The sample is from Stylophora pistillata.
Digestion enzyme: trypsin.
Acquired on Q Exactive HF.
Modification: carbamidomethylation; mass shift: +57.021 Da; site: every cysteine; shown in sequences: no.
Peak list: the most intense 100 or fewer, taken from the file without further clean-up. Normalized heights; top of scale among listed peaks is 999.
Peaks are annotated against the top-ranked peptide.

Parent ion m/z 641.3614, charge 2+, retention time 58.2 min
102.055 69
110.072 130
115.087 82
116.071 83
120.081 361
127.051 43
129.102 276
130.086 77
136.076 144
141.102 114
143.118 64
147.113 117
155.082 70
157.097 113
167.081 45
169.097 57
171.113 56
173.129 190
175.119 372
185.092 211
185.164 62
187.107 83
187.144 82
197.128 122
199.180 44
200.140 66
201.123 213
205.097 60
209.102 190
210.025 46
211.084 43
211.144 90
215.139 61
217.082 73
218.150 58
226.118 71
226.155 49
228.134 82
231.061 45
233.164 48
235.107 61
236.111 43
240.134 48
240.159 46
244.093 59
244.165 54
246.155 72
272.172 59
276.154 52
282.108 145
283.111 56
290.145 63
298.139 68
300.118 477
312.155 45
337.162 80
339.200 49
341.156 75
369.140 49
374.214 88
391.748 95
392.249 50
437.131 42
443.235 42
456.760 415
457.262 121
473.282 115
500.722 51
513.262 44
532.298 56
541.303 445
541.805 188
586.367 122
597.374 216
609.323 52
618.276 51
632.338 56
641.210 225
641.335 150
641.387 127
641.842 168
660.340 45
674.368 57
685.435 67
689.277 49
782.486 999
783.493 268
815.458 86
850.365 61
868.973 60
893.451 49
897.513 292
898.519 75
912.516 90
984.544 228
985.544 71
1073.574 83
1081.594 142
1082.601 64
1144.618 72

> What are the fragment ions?
y1 +R: 175.12
y2 +A: 246.16
y3 +Q: 374.21
y4 +V: 473.28
y5 +I: 586.37
y6 +V: 685.44
y7 +P: 782.49
y7²⁺: 391.75
y8 +D: 897.51
y9 +S: 984.54
y10 +P: 1081.59
y10²⁺: 541.30
b2 +LS: 201.12
y10-H2O²⁺: 532.30
a2: 173.13
int. PSD-H2O: 282.11
int. PSD: 300.12
int. DPV: 312.16
int. PSDPVI: 609.32
int. PSD-H2O 13C: 283.11
y7²⁺ 13C: 392.25
y10²⁺ 13C: 541.81
y7 13C: 783.49
y8 13C: 898.52
y9 13C: 985.54
y10 13C: 1082.60

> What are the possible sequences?
LSPSDPVIVQAR
Confidence: confident, 99%

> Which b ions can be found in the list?
b2.

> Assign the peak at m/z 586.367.
The peak at m/z 586.367 is y5: the last 5 residues (IVQAR), charge 1+.

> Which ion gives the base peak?
The signal at m/z 782.486 corresponds to y7, namely the last 7 residues (PVIVQAR), charge 1+.

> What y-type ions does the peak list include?
y1, y2, y3, y4, y5, y6, y7, y8, y9 and y10.